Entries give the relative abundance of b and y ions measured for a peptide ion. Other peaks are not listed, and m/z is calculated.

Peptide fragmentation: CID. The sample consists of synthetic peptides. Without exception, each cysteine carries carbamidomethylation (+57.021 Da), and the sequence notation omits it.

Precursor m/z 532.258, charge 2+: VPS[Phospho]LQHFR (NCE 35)
175.12=4 = y1
322.19=2 = y2
350.70=1 = y5(2+)
434.20=24 = y6(2+)
459.25=2 = y3
482.72=100 = y7(2+)
587.30=2 = y4
700.39=3 = y5
867.39=2 = y6

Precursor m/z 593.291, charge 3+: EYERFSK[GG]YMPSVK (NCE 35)
246.18=1 = y2
293.11=1 = b2
333.21=2 = y3
362.69=3 = y6(2+)
406.68=14 = b6(2+)
422.16=1 = b3
430.27=71 = y4
483.76=16 = y7(2+)
527.27=20 = y8(2+)
561.31=40 = y5
578.26=3 = b4
600.81=9 = y9(2+)
609.28=3 = b8(2+)
674.80=8 = b9(2+)
678.86=12 = y10(2+)
723.33=1 = b10(2+)
724.37=100 = y6
725.33=31 = b5
743.38=17 = y11(2+)
766.85=2 = b11(2+)
812.36=5 = b6
816.38=4 = b12(2+)
824.91=3 = y12(2+)
966.51=4 = y7

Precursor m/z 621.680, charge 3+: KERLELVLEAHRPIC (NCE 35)
179.05=18 = y1
207.63=1 = b3(2+)
258.14=4 = b2
292.13=10 = y2
328.69=3 = b5(2+)
341.68=10 = y5(2+)
377.19=13 = y6(2+)
385.23=6 = b6(2+)
389.19=10 = y3
414.25=4 = b3
434.77=13 = b7(2+)
441.72=7 = y7(2+)
491.31=20 = b8(2+)
498.26=23 = y8(2+)
527.33=8 = b4
545.29=23 = y4
547.79=23 = y9(2+)
555.83=28 = b9(2+)
591.35=44 = b10(2+)
604.33=100 = y10(2+)
656.37=8 = b5
659.88=17 = b11(2+)
668.86=10 = y11(2+)
682.35=34 = y5
725.40=13 = y12(2+)
737.93=35 = b12(2+)
753.38=20 = y6
769.46=83 = b6
786.45=62 = b13(2+)
803.45=11 = y13(2+)
843.00=39 = b14(2+)
867.97=20 = y14(2+)
868.53=68 = b7
882.43=17 = y7
981.61=4 = b8
995.51=6 = y8
1110.65=6 = b9
1181.69=1 = b10

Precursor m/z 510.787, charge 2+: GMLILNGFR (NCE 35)
175.12=4 = y1
189.07=10 = b2
302.15=37 = b3
322.19=8 = y2
379.21=24 = y3
415.24=52 = b4
416.76=44 = y7(2+)
482.28=2 = y8(2+)
493.25=63 = y4
528.32=30 = b5
606.34=100 = y5
642.36=11 = b6
699.39=5 = b7
719.42=52 = y6
832.50=23 = y7
846.45=4 = b8

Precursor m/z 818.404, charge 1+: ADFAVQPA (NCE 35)
315.17=6 = y3
334.14=2 = b3
405.18=6 = b4
414.23=2 = y4
504.25=27 = b5
632.34=100 = y6
729.36=2 = b7

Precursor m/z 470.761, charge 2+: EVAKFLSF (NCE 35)
166.09=37 = y1
229.12=5 = b2
253.12=95 = y2
356.71=8 = y6(2+)
366.20=10 = y3
406.24=3 = y7(2+)
428.25=2 = b4
513.27=100 = y4
641.37=17 = y5
688.40=3 = b6
712.40=24 = y6
775.43=5 = b7

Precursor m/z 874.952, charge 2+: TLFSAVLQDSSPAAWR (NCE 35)
361.20=17 = y2
362.21=3 = b3
432.24=14 = y3
449.24=1 = b4
503.27=5 = y4
520.28=4 = b5
600.33=100 = y5
615.32=3 = y11(2+)
619.34=23 = b6
687.36=45 = y6
694.35=2 = y13(2+)
732.43=26 = b7
767.89=17 = y14(2+)
774.39=26 = y7
824.43=3 = y15(2+)
860.49=21 = b8
889.42=59 = y8
975.51=17 = b9
1017.47=58 = y9
1062.55=31 = b10
1130.56=55 = y10
1149.58=37 = b11
1229.63=23 = y11
1246.63=2 = b12
1300.66=4 = y12
1317.67=11 = b13
1387.70=7 = y13
1388.71=26 = b14
1574.78=18 = b15

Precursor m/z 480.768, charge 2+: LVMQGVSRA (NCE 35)
213.16=23 = b2
246.16=4 = y2
309.17=1 = y6(2+)
333.19=16 = y3
344.20=6 = b3
374.69=63 = y7(2+)
424.23=3 = y8(2+)
432.26=6 = y4
436.24=100 = b8(2+)
472.26=25 = b4
489.28=33 = y5
529.28=3 = b5
617.34=23 = y6
628.35=7 = b6
715.38=3 = b7
748.38=53 = y7
847.45=2 = y8
871.48=2 = b8

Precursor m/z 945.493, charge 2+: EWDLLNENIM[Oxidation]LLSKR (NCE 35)
316.13=5 = b2
390.25=4 = y3
431.16=10 = b3
438.77=4 = y7(2+)
503.33=3 = y4
544.24=13 = b4
560.31=9 = y9(2+)
616.41=2 = y5
617.33=66 = y10(2+)
657.32=27 = b5
673.88=10 = y11(2+)
730.42=68 = y12(2+)
771.37=2 = b6
787.93=21 = y13(2+)
858.44=9 = b14(2+)
876.53=6 = y7
880.97=33 = y14(2+)
900.41=34 = b7
990.58=27 = y8
1014.45=9 = b8
1119.62=2 = y9
1233.66=100 = y10
1274.57=11 = b10
1346.75=34 = y11
1387.66=14 = b11
1459.83=12 = y12
1574.86=6 = y13
1587.77=2 = b13
1715.87=6 = b14
1760.94=3 = y14